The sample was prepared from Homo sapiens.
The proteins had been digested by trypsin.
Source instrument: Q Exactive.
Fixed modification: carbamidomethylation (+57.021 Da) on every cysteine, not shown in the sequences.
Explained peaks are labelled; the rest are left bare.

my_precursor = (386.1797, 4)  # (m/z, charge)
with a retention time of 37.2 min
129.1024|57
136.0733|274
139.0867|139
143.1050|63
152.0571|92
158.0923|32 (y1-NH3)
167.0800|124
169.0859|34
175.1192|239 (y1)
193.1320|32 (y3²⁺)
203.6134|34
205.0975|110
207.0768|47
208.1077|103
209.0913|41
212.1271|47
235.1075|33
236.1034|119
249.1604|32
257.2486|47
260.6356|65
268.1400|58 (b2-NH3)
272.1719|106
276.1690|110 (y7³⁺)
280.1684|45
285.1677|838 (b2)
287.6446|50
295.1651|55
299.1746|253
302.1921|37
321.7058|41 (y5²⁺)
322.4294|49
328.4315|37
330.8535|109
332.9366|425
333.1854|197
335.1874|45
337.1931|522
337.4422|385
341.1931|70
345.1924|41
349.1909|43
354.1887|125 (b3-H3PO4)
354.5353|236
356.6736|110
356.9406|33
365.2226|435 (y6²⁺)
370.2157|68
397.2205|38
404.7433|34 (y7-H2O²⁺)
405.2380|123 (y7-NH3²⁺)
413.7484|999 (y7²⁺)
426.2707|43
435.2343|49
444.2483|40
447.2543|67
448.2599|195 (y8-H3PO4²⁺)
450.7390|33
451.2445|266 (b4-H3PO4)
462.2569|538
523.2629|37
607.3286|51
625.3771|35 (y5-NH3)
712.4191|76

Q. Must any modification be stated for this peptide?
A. Yes. Modification entry: phosphorylation on S3 and phosphorylation on S5.

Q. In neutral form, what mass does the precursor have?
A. Neutral mass: 1540.690 Da; formula: (m/z − 1.00728) × 4.

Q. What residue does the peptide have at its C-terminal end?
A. Arginine, i.e. R.

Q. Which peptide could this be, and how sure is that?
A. RQS(+79.97)PS(+79.97)PSTRPIR
ID confidence: 99%

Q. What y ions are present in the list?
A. y1, y3, y5, y6 and y7.

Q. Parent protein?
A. Serine/arginine repetitive matrix protein 1 (SRRM1, Q8IYB3), residues 711 to 722.